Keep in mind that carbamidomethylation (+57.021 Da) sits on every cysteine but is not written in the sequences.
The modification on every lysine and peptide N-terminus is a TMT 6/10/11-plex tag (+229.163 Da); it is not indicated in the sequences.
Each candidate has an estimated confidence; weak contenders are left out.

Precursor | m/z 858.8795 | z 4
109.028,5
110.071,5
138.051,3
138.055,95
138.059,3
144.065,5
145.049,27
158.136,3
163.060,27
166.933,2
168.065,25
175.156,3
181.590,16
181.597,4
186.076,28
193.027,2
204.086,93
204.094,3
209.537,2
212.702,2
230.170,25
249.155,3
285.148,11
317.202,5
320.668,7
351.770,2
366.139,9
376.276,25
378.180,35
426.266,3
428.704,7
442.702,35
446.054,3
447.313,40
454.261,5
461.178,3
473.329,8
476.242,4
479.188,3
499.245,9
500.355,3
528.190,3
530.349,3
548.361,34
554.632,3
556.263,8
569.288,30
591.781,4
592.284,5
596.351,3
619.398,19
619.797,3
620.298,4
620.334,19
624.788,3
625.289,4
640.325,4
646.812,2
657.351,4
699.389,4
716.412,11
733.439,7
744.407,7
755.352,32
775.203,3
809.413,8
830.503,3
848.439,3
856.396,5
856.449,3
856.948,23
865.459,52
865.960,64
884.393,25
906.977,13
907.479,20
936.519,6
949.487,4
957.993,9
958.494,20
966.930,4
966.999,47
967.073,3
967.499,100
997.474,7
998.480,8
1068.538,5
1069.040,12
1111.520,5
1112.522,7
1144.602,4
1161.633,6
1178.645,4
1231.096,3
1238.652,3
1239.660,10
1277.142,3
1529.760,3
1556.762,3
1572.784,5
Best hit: SHDADELN(HexNAc2Hex8)ATAK
How sure: high, 90%
Chemical formula: C131[13C]8H228N20[15N]2O76 | Calculated mass: 3431.4862 Da | Share of listed intensity explained: 73% | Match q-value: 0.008 | Precursor neutral mass: 3431.489 Da
Fragment matches: 110.071 [Imm-H]; 138.055 [HexNAc fragment]; 144.065 [HexNAc fragment]; 168.065 [HexNAc-2H2O]; 186.076 [HexNAc-H2O]; 204.086 [HexNAc]; 230.170 [whole tag]; 285.148 [b3++]; 317.202 [b1+]; 320.668 [b4++]; 366.139 [HexHexNAc]; 376.276 [y1+]; 378.180 [b5++]; 426.266 [a2+]; 442.702 [b6++]; 447.313 [y2+]; 454.261 [b2+]; 499.245 [b7++]; 528.190 [Hex2HexNAc]; 530.349 [y3-H2O+]; 548.361 [y3+]; 556.263 [b8++]; 569.288 [b3+]; 591.781 [b9++]; 592.284 [b9++ M+1]; 619.398 [y4+]; 640.325 [b4+]; 716.412 [y5-NH3+]; 733.439 [y5+]; 755.352 [b5+]; 856.396 [a6+]; 865.459 [Y0++]; 865.960 [Y0++ M+1]; 884.393 [b6+]; 966.999 [Y1++]; 967.499 [Y1++ M+1]; 997.474 [b7+]; 998.480 [b7+ M+1]; 1068.538 [Y2++]; 1069.040 [Y2++ M+1]; 1111.520 [b8+]; 1112.522 [b8+ M+1]; 1144.602 [y9-NH3+]; 1161.633 [y9+]

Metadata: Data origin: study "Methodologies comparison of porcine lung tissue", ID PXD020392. The sample comes from Sus scrofa domesticus. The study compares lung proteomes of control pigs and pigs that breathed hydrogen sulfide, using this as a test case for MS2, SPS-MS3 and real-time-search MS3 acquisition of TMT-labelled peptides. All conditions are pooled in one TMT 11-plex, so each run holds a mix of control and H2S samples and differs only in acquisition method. Sample details: material: lung tissue; tmt mix: control and hydrogen sulfide inhalation lung samples; fraction: fraction 4. The protease here was trypsin. Tandem mass spectra were obtained on Orbitrap Fusion Lumos by means of HCD fragmentation.